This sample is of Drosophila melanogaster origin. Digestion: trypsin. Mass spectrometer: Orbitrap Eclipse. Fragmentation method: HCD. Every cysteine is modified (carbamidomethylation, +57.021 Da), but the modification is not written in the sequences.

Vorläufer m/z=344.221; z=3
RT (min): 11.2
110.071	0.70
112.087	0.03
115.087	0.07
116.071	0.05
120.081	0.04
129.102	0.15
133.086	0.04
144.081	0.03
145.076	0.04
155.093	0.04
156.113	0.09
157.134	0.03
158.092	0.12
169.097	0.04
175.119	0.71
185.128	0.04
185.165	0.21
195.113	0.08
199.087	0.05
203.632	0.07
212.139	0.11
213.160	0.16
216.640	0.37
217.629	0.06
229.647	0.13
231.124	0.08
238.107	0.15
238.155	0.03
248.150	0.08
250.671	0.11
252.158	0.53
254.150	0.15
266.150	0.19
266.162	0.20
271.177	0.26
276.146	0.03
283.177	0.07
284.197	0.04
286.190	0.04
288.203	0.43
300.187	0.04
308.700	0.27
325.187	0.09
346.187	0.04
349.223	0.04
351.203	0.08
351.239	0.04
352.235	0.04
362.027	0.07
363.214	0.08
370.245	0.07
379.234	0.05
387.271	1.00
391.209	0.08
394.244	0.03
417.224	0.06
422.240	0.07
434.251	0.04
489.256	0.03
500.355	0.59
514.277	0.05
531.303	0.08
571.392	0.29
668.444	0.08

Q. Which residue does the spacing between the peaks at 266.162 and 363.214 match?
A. The gap amounts to 97.052; the matching residue is proline (P) at residue mass 97.053.

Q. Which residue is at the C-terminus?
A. Arginine, i.e. R.

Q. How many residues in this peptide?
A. The peptide is 9 residues long.

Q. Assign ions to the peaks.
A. 175.119 [y1], 288.203 [y2], 387.271 [y3], 500.355 [y4], 571.392 [y5], 668.444 [y6], 266.162 [b2], 363.214 [b3], 531.303 [b5], 158.092 [y1-NH3], 271.177 [y2-NH3], 370.245 [y3-NH3], 248.150 [b2-H2O], 346.187 [b3-NH3], 514.277 [b5-NH3], 157.134 [internal-AI-CO], 169.097 [internal-PA], 185.128 [internal-AI], 185.165 [internal-IV-CO], 195.113 [internal-PP], 213.160 [internal-IV], 266.150 [internal-PPA], 284.197 [internal-AIV], 379.234 [internal-PPAI], 394.244 [internal-KPPA], 110.071 [Imm-H], 112.087 [Imm-R-NH3]

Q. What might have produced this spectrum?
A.
- HKPPAIVLR, almost certain, 99%

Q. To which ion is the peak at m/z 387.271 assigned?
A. The annotation at m/z 387.271 is y3, which stands for the last 3 residues (VLR), charge 1+.

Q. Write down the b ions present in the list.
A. b2, b3 and b5.